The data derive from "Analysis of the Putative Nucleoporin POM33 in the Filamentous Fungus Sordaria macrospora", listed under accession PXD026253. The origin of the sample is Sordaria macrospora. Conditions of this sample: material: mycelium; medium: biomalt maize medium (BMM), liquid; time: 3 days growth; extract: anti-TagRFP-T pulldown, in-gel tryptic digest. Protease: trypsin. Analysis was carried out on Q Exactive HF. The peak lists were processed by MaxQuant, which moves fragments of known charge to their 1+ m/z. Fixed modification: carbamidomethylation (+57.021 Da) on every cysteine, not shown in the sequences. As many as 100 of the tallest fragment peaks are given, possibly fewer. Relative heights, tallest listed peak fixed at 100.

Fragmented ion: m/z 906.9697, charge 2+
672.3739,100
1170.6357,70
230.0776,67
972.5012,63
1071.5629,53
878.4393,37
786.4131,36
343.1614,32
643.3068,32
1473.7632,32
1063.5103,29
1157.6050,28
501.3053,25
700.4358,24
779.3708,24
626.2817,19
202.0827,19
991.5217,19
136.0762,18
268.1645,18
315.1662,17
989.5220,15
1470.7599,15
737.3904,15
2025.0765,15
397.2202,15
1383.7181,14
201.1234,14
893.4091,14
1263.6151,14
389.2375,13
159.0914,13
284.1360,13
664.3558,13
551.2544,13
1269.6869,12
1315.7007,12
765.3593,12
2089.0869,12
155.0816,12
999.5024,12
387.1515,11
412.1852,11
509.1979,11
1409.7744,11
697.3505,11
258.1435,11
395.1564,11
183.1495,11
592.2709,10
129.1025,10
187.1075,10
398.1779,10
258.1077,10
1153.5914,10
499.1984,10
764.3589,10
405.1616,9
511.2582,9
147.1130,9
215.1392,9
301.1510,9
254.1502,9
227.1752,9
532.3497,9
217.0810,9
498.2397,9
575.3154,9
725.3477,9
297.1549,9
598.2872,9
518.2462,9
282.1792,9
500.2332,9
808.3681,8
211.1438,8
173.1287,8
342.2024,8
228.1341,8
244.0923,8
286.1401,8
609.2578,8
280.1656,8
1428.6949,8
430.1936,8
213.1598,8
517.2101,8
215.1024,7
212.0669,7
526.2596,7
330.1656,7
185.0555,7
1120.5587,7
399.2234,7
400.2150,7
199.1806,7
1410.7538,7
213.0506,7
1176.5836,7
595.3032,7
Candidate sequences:
1. DNLSNVVVWNPWIEK (confidence 0.99)
Mods: none | Molecular formula: C84H125N21O24 | Theoretical neutral mass: 1811.9206 Da | Share of listed intensity explained: 46% | Bond coverage: 12 of 14 | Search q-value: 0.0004 | Source protein: Glucose-6-phosphate 1-epimerase (SMACR_04833, A0A8S8ZRA4) | Protein's organism: Sordaria macrospora | Precursor neutral mass: 1811.925 Da | Residues the ladder does not order: D1-N2, I13-E14
Annotation: y1 at 147.11, y3 at 389.24, y4 at 575.32, y5 at 672.37, y6 at 786.41, y7 at 972.50, y8 at 1071.56, y9 at 1170.64, y10 at 1269.69, y11 at 1383.72, y12 at 1470.76, b2 at 230.08, b3 at 343.16, b4 at 430.19, b6 at 643.31, y1-H2O at 129.10, y2-H2O at 258.14, y9-NH3 at 1153.59, b2-H2O at 212.07, b2-NH3 at 213.05, b4-H2O at 412.19, b6-NH3 at 626.28, b7-NH3 at 725.35, a2 at 202.08, a3 at 315.17, int(LS-CO) at 173.13, int(LS) at 201.12, int(NL) at 228.13, int(SNV) at 301.15, imm(W) at 159.09